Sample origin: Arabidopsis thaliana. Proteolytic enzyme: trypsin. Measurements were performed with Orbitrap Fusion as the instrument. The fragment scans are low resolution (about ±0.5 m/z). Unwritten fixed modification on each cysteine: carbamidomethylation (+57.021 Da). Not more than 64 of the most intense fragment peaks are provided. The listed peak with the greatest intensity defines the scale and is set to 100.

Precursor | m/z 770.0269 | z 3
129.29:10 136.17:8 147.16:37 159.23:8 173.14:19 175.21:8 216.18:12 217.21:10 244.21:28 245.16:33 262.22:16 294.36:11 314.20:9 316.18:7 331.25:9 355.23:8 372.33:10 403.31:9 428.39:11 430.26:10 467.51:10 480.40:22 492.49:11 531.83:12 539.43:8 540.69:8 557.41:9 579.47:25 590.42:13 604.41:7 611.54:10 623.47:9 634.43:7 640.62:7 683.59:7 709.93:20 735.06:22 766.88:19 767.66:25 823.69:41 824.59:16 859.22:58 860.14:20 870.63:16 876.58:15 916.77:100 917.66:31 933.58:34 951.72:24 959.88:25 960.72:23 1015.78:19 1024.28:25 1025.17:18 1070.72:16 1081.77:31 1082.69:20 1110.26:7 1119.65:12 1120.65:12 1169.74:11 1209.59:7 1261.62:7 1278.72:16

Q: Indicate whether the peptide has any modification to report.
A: No.

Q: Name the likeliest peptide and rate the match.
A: {"IGIAHSPAWFEAHDLADSQDGA": "99%"}

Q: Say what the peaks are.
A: {"b17++": 916.77, "b16++": 859.22, "b15++": 823.69, "y2": 147.16, "b9": 933.58, "b20++": 1081.77, "y3-H2O": 244.21, "b19++": 1024.28, "b18++": 959.88, "b6": 579.47, "b14++": 766.88, "y3": 262.22, "b5": 492.49, "b17+++": 611.54, "b9++": 467.51, "immonium W": 159.23, "b4": 355.23, "b21++": 1110.26, "b11": 1209.59}

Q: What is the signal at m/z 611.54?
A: The signal at m/z 611.54 corresponds to b17+++, namely the first 17 residues (IGIAHSPAWFEAHDLAD), charge 3+.

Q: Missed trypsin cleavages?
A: None were missed.

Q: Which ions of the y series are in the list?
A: y2 and y3.